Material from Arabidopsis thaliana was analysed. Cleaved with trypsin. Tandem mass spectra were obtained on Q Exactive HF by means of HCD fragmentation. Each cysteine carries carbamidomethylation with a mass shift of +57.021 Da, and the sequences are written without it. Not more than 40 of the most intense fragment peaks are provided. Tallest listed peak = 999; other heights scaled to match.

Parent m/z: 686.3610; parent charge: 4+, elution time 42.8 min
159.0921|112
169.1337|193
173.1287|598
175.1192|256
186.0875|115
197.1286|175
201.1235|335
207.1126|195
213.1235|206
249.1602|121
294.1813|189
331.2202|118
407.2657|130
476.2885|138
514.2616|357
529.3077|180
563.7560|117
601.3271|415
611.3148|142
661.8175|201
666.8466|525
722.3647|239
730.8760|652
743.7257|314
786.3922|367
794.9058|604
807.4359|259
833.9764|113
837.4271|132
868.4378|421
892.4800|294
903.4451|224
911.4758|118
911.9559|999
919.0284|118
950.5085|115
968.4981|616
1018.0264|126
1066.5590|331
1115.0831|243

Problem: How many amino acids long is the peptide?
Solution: Its length is 24 residues.

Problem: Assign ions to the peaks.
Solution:
  175.1192 y_1
  331.2202 y_2
  601.3271 y_10²⁺
  666.8466 y_11²⁺
  730.8760 y_12²⁺
  794.9058 y_13²⁺
  868.4378 y_14²⁺
  911.9559 y_15²⁺
  968.4981 y_16²⁺
  1018.0264 y_17²⁺
  1066.5590 y_18²⁺
  1115.0831 y_19²⁺
  743.7257 y_19³⁺
  201.1235 b_2
  514.2616 b_5
  611.3148 b_6
  807.4359 b_8
  837.4271 y_7-NH3
  722.3647 y_12-NH3²⁺
  786.3922 y_13-NH3²⁺
  903.4451 y_15-NH3²⁺
  173.1287 a_2
  169.1337 int. PV-CO
  186.0875 int. AN
  197.1286 int. PV
  294.1813 int. PPV
  407.2657 int. PPVI

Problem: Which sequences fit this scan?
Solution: TVANQPPVISFQQMSFISGHIERR
ID confidence: 99%

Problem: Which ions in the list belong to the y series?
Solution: y1, y2, y10, y11, y12, y13, y14, y15, y16, y17, y18 and y19.